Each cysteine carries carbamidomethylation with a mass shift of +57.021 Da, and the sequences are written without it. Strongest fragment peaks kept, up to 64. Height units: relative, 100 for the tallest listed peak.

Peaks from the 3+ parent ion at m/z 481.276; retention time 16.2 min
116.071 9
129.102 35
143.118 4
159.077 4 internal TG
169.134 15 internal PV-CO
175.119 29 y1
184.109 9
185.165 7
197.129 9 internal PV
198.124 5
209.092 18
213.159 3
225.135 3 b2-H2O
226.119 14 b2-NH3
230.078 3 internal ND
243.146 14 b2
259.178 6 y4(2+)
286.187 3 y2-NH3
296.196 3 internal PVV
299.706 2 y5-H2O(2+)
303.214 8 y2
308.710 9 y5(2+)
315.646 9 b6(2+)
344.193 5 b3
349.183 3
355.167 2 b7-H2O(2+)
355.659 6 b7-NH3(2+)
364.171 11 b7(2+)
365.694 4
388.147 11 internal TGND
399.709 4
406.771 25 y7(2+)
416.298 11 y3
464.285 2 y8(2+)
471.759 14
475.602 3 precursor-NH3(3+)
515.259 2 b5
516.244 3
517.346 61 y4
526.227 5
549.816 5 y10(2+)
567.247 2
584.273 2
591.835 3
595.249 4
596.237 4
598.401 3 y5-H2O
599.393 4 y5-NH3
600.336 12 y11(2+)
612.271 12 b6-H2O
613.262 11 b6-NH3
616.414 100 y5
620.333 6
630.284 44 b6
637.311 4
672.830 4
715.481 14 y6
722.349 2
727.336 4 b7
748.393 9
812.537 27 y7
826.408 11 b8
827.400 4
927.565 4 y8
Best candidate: NKTGNDPVVTLKR - very strong
PTMs: none
Chemical formula: C61H108N20O20
Calculated mass: 1440.8049 Da
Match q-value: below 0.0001
Taxon: Frankia alni
Precursor neutral mass: 1440.806 Da
Residues whose order the peaks leave open: N1-K2, G4-N5

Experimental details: Taxon: Frankia alni ACN14a. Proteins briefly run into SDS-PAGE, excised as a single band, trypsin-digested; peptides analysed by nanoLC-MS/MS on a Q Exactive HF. Conditions of this sample: strain: ACN14a. Cleaved with trypsin.